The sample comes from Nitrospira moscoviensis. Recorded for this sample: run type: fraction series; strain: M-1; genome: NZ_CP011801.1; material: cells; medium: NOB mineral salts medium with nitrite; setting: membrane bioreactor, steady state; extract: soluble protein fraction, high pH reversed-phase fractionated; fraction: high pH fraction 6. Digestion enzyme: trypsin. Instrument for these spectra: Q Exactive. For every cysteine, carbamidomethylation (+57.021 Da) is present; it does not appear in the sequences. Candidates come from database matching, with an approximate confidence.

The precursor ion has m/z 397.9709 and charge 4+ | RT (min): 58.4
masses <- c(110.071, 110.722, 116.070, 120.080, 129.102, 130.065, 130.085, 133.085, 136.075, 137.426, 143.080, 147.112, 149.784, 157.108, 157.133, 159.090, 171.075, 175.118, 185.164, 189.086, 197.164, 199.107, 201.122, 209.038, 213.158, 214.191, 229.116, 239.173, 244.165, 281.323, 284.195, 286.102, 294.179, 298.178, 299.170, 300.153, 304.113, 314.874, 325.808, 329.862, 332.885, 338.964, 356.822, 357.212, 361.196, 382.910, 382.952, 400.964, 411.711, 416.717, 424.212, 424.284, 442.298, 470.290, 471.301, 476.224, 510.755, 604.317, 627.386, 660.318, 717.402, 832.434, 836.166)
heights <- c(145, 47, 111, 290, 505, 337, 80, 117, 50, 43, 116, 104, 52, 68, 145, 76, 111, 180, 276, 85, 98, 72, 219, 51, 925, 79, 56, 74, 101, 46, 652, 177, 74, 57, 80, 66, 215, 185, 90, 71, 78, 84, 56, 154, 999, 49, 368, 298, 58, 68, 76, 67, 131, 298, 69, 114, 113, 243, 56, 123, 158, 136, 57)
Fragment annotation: 157.108 y(1)-18; 159.090 imm W; 175.118 y(1); 214.191 a(2); 286.102 int. STD-18; 304.113 int. STD; 357.212 b(3); 361.196 y(2); 416.717 y(6)^2; 442.298 a(4); 470.290 b(4); 476.224 y(3); 510.755 y(8)^2; 604.317 y(4); 717.402 y(5); 832.434 y(6)
First choice: KLDLVSTDIKDWR - firm
Modifications: none
Error: -4.8 ppm
Backbone bonds with an ion: 9 of 12
Stretches of unproven order: K1-D3, S6-T7